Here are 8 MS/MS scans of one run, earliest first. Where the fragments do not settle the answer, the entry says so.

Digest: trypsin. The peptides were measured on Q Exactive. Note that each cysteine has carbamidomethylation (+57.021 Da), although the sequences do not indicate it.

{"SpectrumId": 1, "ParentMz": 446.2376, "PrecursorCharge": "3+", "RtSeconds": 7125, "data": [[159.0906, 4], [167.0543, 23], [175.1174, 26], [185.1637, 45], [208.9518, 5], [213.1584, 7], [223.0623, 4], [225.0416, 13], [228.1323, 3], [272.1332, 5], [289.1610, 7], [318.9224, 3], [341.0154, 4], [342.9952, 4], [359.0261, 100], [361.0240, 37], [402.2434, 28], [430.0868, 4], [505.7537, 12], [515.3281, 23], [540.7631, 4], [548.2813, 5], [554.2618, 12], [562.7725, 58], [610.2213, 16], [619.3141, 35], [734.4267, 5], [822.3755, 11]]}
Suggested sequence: VINTWADIINR and a sodium ion in place of a proton (+21.982 Da), position not fixed by the fragments
Match probability: 0.45
Other possibilities: VINTWADILNR plus a sodium ion in place of a proton (+21.982 Da), site not determined (0.45)
I/L variants: identical fragment masses.
Annotation for the first candidate:
- 159.0906: Imm-W
- 175.1174: y1+
- 185.1637: a2+
- 213.1584: b2+
- 228.1323: int(IN)
- 272.1332: y2-NH3+
- 289.1610: y2+
- 402.2434: y3+
- 505.7537: y8++
- 515.3281: y4+
- 554.2618: y9-NH3++
- 562.7725: y9++
- 619.3141: y10++
- 822.3755: b7+

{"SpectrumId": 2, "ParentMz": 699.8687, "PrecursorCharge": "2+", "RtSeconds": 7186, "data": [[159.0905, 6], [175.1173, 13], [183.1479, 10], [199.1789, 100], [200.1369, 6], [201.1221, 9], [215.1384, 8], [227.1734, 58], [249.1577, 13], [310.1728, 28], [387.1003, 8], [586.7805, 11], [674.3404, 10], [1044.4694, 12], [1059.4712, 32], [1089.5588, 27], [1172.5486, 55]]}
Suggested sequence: IILLDCPLEYK and a sodium ion in place of a proton (+21.982 Da), position not fixed by the fragments
Match probability: 0.40
Annotation:
- 199.1789: a2+
- 227.1734: b2+
- 310.1728: y2+
- 586.7805: y9++
- 1059.4712: y8+
- 1089.5588: b9+
- 1172.5486: y9+

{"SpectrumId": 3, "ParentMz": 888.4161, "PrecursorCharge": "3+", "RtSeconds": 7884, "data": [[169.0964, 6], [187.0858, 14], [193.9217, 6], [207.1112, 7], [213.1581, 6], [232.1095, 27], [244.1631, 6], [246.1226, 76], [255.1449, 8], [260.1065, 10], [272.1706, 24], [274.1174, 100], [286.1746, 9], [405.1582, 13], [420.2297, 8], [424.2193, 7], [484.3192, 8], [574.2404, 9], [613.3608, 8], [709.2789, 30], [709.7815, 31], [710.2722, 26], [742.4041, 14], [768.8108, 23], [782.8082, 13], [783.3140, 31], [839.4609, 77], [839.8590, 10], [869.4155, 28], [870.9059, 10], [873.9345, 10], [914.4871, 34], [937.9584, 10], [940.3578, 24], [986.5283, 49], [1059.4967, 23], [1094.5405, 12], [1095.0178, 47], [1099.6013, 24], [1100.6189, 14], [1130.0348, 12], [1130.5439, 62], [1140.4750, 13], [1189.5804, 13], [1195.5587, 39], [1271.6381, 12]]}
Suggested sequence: SWMAAQDQPHENFIFPEEVLPR with a sodium ion in place of a proton (+21.982 Da); the site is not settled
Match probability: 0.90
Annotation:
- 213.1581: int(VL)
- 246.1226: a2+
- 255.1449: y2-NH3+
- 272.1706: y2+
- 274.1174: b2+
- 405.1582: b3+
- 420.2297: y7++
- 484.3192: y4+
- 613.3608: y5+
- 709.2789: b12++
- 709.7815: b12++ isotope
- 742.4041: y6+
- 782.8082: b13++
- 839.4609: y7+
- 940.3578: b8+
- 986.5283: y8+
- 1094.5405: y18++
- 1099.6013: y9+
- 1130.0348: y19++
- 1195.5587: y20++

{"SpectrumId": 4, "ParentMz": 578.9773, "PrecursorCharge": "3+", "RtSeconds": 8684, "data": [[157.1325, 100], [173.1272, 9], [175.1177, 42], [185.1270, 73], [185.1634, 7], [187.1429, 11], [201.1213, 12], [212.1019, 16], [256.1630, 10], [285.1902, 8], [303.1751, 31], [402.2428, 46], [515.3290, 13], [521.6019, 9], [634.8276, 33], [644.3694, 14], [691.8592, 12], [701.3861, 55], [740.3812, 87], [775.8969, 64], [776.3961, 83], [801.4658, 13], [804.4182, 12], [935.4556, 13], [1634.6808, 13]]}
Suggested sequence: not identified

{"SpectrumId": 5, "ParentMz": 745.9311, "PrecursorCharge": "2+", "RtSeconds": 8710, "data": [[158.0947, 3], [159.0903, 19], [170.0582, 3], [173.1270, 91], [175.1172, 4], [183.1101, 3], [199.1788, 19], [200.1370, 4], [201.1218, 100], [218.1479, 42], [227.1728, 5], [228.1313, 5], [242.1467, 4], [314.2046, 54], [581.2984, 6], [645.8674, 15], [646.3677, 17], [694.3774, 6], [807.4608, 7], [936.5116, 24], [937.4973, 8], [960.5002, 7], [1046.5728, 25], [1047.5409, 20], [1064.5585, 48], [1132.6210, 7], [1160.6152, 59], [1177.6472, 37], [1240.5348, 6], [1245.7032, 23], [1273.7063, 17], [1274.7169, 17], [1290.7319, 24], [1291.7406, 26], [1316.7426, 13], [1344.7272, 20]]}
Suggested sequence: none found

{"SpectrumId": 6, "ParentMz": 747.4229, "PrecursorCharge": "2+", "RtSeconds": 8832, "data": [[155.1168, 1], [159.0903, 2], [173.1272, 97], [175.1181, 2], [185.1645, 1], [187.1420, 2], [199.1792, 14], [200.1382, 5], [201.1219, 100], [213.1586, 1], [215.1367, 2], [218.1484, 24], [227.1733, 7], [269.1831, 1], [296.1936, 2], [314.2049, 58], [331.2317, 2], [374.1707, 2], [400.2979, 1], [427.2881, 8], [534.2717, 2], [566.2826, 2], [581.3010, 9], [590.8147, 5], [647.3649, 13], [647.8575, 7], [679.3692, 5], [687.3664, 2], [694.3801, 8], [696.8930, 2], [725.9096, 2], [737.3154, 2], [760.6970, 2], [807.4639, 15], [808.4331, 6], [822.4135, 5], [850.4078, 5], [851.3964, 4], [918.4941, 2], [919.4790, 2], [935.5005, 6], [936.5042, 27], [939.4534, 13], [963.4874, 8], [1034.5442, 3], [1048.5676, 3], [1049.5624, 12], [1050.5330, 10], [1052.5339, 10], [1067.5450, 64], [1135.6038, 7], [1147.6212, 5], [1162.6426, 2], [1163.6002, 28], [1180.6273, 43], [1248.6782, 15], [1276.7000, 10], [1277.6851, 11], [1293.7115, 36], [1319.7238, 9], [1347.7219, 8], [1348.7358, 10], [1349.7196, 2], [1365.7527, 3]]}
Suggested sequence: no confident match

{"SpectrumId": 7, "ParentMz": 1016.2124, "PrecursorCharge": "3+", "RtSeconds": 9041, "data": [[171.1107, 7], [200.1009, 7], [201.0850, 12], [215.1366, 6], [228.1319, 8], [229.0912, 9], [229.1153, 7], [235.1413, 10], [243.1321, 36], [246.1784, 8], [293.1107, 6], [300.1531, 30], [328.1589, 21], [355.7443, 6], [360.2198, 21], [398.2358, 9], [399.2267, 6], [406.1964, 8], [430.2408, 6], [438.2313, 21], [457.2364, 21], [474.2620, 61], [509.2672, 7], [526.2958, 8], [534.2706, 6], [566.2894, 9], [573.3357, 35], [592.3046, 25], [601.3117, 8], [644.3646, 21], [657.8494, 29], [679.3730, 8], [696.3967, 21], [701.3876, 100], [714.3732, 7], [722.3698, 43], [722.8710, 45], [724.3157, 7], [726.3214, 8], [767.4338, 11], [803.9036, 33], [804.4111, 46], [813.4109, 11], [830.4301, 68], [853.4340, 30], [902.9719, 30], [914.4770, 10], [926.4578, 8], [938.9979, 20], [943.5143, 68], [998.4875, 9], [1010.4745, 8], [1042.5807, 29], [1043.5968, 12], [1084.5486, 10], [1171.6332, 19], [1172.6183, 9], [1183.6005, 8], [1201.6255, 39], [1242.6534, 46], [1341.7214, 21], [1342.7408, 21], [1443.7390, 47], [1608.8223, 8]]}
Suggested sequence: no peptide assigned

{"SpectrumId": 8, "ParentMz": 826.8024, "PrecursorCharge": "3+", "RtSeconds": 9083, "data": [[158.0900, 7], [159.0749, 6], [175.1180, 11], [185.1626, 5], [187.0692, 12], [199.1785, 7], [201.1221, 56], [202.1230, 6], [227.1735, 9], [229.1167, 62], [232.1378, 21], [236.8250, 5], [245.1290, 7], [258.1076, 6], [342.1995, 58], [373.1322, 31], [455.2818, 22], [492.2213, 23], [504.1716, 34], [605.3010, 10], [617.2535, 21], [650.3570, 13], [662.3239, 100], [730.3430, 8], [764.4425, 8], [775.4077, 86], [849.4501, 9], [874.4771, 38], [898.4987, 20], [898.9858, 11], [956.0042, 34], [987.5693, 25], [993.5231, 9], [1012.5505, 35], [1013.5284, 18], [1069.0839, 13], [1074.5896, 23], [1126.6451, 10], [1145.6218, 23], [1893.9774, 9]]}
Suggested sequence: DILLLDVTPLSLGIETLGGIFTR and a sodium ion in place of a proton (+21.982 Da), position not fixed by the fragments
Match probability: 0.40
Annotation:
- 158.0900: y1-NH3+
- 175.1180: y1+
- 201.1221: a2+
- 202.1230: a2+ isotope
- 229.1167: b2+
- 342.1995: b3+
- 455.2818: b4+
- 650.3570: y6+
- 764.4425: b7-H2O+
- 898.4987: y17++
- 956.0042: y18++
- 1012.5505: y19++
- 1069.0839: y20++
- 1893.9774: y18-NH3+